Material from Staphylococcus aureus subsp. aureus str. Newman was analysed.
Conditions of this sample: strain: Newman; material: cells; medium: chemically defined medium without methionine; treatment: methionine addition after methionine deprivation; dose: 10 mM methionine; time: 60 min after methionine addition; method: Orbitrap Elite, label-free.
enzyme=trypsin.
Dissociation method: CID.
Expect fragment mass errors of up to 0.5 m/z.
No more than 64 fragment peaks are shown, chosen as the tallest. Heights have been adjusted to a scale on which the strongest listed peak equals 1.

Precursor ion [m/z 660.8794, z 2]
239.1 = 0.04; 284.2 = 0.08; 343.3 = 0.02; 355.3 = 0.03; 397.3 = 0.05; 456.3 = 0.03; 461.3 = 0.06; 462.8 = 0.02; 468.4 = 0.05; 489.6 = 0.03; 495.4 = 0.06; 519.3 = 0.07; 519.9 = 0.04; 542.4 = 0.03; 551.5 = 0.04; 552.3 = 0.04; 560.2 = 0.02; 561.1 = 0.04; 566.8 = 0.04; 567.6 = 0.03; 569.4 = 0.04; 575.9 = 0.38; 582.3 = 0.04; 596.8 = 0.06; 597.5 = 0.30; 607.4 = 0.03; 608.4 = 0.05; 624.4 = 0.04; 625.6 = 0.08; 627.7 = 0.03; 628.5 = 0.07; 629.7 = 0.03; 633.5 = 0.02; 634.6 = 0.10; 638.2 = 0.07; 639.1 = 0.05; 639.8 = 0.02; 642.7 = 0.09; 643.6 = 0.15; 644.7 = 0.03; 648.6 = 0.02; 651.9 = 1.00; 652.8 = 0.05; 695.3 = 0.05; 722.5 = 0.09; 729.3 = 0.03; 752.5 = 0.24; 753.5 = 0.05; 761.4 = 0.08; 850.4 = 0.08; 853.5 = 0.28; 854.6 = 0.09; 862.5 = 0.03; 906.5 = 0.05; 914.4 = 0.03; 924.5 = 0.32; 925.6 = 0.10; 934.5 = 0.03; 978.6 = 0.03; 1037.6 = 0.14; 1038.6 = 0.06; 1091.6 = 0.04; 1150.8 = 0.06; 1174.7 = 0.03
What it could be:
#1 AVIIATGAEYK(+57.02)K	0.65
Annotation:
y3 +YK(+57.02)K	495.4
y4 +E	624.4
y5 +A	695.3
y6 +G	752.5
y7 +T	853.5
y8 +A	924.5
y8 2+	462.8
y9 +I	1037.6
y10 +I	1150.8
y10 2+	575.9
y11 2+ +V	625.6
b3 +AVI	284.2
b4 +I	397.3
b5 +A	468.4
b6 +T	569.4
b11	1174.7
y4-NH3	607.4
y8-H2O	906.5
b6-H2O	551.5
b7-H2O	608.4
p-H2O 2+	651.9
y6 isotope	753.5
y7 isotope	854.6
y8 isotope	925.6
y9 isotope	1038.6